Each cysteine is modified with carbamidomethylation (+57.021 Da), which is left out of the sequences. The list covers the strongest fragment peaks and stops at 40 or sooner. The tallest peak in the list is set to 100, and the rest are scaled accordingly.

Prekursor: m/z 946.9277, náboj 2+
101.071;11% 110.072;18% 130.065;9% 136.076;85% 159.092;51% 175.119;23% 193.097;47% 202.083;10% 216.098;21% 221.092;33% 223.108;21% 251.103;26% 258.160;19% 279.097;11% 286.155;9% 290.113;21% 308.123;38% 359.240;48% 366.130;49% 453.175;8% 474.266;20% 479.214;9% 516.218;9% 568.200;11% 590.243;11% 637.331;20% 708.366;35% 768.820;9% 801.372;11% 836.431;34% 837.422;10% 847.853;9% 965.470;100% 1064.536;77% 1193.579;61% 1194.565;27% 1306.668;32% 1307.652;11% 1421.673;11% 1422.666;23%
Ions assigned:
- y1, 175.119
- y3, 359.240
- y4, 474.266
- y5, 637.331
- y6, 708.366
- y7, 836.431
- y8, 965.470
- y9, 1064.536
- y10, 1193.579
- y11, 1306.668
- b2, 221.092
- b3, 308.123
- b3-H2O, 290.113
- b4-H2O, 453.175
- b5-H2O, 568.200
- a2, 193.097
- YS-CO internal, 223.108
- YS internal, 251.103
- YD internal, 279.097
- SYD internal, 366.130
- SYDL internal, 479.214
- immonium Q, 101.071
- immonium Y, 136.076
Peptide call: GYSYDLEVEQAYDLAR picked at isotope +1 (weak)
Observed mass: 1891.841 Da (M+1 peak)

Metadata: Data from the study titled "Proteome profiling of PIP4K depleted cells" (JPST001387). The origin of the sample is Homo sapiens. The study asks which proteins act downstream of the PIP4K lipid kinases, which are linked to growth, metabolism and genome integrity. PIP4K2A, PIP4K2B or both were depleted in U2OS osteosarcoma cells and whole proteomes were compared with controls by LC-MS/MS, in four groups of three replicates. Sample conditions: strain: U2OS; material: cells. The sample was digested using trypsin. What were the spectra measured on? Q Exactive.